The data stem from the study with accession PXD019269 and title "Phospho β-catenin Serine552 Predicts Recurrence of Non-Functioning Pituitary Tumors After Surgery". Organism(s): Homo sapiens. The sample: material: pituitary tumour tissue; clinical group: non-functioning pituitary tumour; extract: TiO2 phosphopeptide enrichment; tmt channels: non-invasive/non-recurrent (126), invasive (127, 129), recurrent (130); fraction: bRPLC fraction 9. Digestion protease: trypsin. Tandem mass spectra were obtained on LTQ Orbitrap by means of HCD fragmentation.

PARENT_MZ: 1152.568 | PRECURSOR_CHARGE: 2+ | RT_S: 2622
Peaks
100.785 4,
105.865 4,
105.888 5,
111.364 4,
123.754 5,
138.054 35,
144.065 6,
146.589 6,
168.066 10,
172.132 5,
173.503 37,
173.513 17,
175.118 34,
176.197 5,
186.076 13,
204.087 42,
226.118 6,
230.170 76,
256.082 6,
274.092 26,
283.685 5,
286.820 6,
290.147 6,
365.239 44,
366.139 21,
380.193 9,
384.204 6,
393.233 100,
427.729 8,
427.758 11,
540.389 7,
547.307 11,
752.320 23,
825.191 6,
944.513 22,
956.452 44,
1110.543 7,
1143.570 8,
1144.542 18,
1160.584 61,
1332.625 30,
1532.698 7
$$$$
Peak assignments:
175.118: y1
290.147: y2
944.513: y9
1160.584: y11
1332.625: y13
1532.698: y15
956.452: y19^2+
393.233: b1
547.307: b3
1144.542: b9
365.239: a1
1143.570: parent-18^2+
226.118: internal-PQ
380.193: internal-PGPQ
230.170: intact tag
Peptide: (tmt)-YPGPQAEGDSEGLSQGLVDR, probability 0.90
PTMs: a TMT 6/10/11-plex tag on the N-terminus
Calculated mass: 2303.1233 Da
Share of listed intensity explained: 59%
Protein match: Chromogranin-A (CHGA, P10645)
Order taken from the database: P2-G3, P4-Q5, A6-E7, G8-D9, S10-E11, G12-V18